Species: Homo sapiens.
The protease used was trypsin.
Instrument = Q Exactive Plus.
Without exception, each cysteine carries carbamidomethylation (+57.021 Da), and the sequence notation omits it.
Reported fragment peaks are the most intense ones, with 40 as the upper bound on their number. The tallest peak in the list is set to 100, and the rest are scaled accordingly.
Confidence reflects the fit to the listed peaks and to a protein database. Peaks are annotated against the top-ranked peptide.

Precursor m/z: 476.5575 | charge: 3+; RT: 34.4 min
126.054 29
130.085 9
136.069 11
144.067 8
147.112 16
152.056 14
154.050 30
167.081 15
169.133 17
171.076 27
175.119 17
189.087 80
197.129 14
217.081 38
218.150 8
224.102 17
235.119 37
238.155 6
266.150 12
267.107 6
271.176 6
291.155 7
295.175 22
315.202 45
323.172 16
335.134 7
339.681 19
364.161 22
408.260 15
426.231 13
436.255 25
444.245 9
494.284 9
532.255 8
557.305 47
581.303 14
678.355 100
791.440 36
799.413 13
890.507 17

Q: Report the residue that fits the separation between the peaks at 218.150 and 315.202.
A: Measured gap 97.052 versus residue mass 97.053: a match to proline (P).

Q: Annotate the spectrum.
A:
y1 +K	147.11
y2 +A	218.15
y3 +P	315.20
y4 +E	444.25
y5 +H	581.30
y5^2+	291.16
y6 +P	678.36
y6^2+	339.68
y7 +L	791.44
y8 +V	890.51
y9^2+ +P	494.28
b2 +SE	217.08
y1-NH3	130.09
y4-H2O	426.23
y11-H3PO4^2+	557.31
a2	189.09
PV-CO internal	169.13
PV internal	197.13
PH internal	235.12
HE internal	267.11
PHE internal	364.16

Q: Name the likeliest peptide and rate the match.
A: SEGS[Phospho]PVLPHEPAK (almost certain)

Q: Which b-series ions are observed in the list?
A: b2.

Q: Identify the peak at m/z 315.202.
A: The peak at m/z 315.202 is the ion y3, which here means the last 3 residues (PAK), charge 1+.

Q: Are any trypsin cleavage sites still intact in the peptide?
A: There are none.